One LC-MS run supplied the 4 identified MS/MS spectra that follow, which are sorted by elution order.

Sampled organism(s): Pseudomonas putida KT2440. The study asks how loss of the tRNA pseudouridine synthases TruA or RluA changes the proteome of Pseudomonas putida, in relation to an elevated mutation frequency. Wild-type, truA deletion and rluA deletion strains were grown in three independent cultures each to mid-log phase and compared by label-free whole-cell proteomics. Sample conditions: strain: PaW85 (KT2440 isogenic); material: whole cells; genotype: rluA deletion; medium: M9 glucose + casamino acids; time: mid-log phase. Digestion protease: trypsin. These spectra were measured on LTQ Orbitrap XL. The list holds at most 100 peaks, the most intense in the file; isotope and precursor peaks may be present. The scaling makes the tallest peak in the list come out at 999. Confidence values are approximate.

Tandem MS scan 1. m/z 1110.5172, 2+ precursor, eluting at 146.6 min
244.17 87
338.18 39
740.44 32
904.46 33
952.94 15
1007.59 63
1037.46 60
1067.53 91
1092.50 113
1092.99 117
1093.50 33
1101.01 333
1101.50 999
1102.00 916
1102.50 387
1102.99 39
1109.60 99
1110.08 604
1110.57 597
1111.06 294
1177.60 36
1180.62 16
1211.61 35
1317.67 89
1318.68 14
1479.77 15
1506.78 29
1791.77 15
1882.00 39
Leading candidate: QWLDEDDHLYEETLREK at M+1, 90%
Mods: none
Chemical formula: C97H143N25O35
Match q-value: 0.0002
Source protein: Protein translocase subunit SecA (secA, Q88N69)
Location: 722-738
Protein's organism: Pseudomonas putida
Observed mass: 2219.020 Da (M+1 peak)
Identified fragments:
| m/z | ion |
|---|---|
| 904.46 | y7 |
| 952.94 | y15^2+ |
| 1067.53 | y8 |
| 1101.01 | parent-18^2+ |
| 1101.50 | parent-17^2+ |
| 1102.00 | parent-17^2+ iso1 |
| 1102.50 | parent-17^2+ iso2 |
| 1317.67 | y10 |
| 1318.68 | y10 iso1 |

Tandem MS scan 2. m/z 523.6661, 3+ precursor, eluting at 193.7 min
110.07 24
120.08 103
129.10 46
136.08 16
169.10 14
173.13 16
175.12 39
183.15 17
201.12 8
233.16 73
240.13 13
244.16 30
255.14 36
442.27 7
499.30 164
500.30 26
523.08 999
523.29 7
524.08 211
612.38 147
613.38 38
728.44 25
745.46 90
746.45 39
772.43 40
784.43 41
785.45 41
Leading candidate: KLLYLNPLLGGLPR at M+2, 90%
Mods: none
Chemical formula: C75H127N19O17
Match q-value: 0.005
Source protein: tRNA-uridine aminocarboxypropyltransferase (PP_4520, Q88EE5)
Location: 115-128
Protein's organism: Pseudomonas putida
Observed mass: 1567.976 Da (M+2 peak)
Identified fragments:
| m/z | ion |
|---|---|
| 136.08 | Imm-Y |
| 175.12 | y1 |
| 255.14 | y2-17 |
| 442.27 | y4 |
| 499.30 | y5 |
| 500.30 | y5 iso1 |
| 612.38 | y6 |
| 613.38 | y6 iso1 |
| 728.44 | b6-17 |
| 745.46 | b6 |

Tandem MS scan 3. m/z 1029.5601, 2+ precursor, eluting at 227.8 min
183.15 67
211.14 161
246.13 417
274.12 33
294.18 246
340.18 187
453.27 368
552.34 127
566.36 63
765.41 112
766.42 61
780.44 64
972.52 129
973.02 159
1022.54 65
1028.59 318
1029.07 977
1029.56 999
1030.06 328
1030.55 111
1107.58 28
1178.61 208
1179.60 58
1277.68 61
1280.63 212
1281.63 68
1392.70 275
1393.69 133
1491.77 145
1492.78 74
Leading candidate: IPLELVDVADQLKDVDFK at M+1, 99%
Mods: none
Chemical formula: C94H153N21O30
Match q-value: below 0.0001
Source protein: Aspartate--tRNA(Asp/Asn) ligase (aspS, Q88NJ4)
Location: 291-308
Protein's organism: Pseudomonas putida
Observed mass: 2057.106 Da (M+1 peak)
Identified fragments:
| m/z | ion |
|---|---|
| 183.15 | a2 |
| 211.14 | b2 |
| 294.18 | y2 |
| 340.18 | int. PLE |
| 453.27 | b4 |
| 552.34 | int. PLELV |
| 566.36 | b5 |
| 972.52 | y17^2+ |
| 973.02 | y17^2+ iso1 |
| 1029.07 | parent^2+ |
| 1107.58 | y9 |
| 1178.61 | y10 |
| 1179.60 | y10 iso1 |
| 1277.68 | y11 |
| 1392.70 | y12 |
| 1491.77 | y13 |
| 1492.78 | y13 iso1 |

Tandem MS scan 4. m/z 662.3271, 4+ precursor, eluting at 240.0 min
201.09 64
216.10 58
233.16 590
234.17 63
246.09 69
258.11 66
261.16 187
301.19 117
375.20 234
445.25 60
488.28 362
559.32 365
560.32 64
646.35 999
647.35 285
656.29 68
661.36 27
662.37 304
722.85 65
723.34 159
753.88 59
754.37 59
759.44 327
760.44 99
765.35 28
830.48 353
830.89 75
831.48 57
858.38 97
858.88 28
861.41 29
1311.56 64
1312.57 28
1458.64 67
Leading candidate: MNAFNYRDGELFAEGVALSAIAER at M+2, 90%
Mods: none
Chemical formula: C116H178N32O37S
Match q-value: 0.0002
Source protein: Diaminopimelate decarboxylase (lysA-II, Q88CF4)
Location: 1-24
Protein's organism: Pseudomonas putida
Observed mass: 2645.279 Da (M+2 peak)
Identified fragments:
| m/z | ion |
|---|---|
| 201.09 | int. AE |
| 233.16 | int. LF-28 |
| 234.17 | int. LF-28 iso1 |
| 246.09 | b2 |
| 258.11 | int. AEG |
| 261.16 | int. LF |
| 375.20 | y3 |
| 488.28 | y4 |
| 559.32 | y5 |
| 560.32 | y5 iso1 |
| 646.35 | y6 |
| 647.35 | y6 iso1 |
| 656.29 | b11^2+ |
| 759.44 | y7 |
| 760.44 | y7 iso1 |
| 765.35 | b13^2+ |
| 830.48 | y8 |
| 831.48 | y8 iso1 |
| 858.38 | b15^2+ |
| 858.88 | b15^2+ iso1 |
| 1311.56 | b11 |
| 1312.57 | b11 iso1 |
| 1458.64 | b12 |